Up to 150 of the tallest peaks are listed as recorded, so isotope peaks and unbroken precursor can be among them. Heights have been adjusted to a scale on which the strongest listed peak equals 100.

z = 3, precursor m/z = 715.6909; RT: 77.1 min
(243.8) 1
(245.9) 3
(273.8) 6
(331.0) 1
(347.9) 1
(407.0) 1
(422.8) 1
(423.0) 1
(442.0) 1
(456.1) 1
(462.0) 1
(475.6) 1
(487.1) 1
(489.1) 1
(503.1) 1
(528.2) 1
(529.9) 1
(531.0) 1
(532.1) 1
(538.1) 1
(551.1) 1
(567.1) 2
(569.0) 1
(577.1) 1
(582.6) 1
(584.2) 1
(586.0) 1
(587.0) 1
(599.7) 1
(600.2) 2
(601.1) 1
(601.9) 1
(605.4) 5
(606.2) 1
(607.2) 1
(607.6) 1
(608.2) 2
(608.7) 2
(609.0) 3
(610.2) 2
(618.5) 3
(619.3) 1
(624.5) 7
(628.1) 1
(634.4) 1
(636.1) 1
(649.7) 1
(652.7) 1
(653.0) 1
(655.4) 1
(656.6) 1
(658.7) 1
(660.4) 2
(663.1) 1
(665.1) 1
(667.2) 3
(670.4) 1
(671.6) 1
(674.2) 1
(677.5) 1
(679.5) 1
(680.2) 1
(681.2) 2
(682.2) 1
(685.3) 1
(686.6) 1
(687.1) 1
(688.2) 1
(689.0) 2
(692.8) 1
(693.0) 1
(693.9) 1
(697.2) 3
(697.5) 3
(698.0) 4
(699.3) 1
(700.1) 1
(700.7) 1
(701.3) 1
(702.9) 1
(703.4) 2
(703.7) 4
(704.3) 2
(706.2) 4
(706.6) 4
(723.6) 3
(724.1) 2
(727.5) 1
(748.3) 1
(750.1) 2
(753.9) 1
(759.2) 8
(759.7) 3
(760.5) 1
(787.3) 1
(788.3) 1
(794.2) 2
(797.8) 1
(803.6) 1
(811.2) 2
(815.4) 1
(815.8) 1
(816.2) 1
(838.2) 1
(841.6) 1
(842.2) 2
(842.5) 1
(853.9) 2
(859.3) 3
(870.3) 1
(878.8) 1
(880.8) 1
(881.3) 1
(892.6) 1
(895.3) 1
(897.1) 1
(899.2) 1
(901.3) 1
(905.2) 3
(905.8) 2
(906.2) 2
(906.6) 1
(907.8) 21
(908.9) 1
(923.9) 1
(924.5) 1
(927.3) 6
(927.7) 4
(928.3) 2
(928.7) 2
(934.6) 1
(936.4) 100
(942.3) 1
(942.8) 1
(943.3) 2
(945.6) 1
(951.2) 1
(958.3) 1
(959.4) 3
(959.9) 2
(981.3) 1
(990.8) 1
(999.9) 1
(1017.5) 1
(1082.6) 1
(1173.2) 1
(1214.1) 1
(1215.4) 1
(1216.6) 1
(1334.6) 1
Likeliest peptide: SWGPSLALNHTGLSADDYLK, 99%
Modifications: none
Precursor error: -1.4 ppm
Intensity explained: 40%
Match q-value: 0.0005
Stretches of unproven order: S1-W2, P4-L6, A7-L8, N9-K20
Explained peaks: [(667.2, "y12++"), (759.2, "y14++"), (907.8, "y17++"), (927.7, "y18-H2O++"), (936.4, "y18++")]

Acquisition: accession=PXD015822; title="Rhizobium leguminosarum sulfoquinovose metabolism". The sample was taken from Rhizobium cf. leguminosarum. Recorded for this sample: material: whole cell lysate; treatment: sulfoquinovose. Cleaved with trypsin. The instrument was LTQ Orbitrap Elite, and the fragmentation method was CID. MS2 resolution: low (0.5 m/z tolerance).